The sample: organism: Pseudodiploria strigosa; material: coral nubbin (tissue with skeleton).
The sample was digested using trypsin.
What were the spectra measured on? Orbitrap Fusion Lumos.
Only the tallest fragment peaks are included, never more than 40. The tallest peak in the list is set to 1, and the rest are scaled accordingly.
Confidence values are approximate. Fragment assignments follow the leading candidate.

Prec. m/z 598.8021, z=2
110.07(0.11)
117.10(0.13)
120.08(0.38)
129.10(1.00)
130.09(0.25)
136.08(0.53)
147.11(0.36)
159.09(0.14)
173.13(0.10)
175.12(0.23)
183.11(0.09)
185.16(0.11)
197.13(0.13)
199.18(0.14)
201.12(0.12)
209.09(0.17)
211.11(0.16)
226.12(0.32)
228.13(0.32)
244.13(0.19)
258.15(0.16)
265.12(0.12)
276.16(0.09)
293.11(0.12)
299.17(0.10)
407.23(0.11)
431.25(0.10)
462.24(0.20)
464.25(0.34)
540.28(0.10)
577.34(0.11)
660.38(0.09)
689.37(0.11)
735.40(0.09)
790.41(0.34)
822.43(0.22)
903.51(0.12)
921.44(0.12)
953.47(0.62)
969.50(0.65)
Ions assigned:
| m/z | ion |
|---|---|
| 147.11 | y1 |
| 276.16 | y2 |
| 462.24 | y3 |
| 689.37 | y5 |
| 790.41 | y6 |
| 953.47 | y7 |
| 244.13 | b2 |
| 921.44 | b7 |
| 129.10 | y1-H2O |
| 130.09 | y1-NH3 |
| 258.15 | y2-H2O |
| 226.12 | b2-H2O |
| 136.08 | immonium Y |
| 159.09 | immonium W |
Putative peptide: DKYTNLWEK (0.99)
Formula: C55H81N13O17
Precursor mass error: +1.9 ppm
Bonds covered: 6 of 8
Stretches of unproven order: D1-K2, N5-L6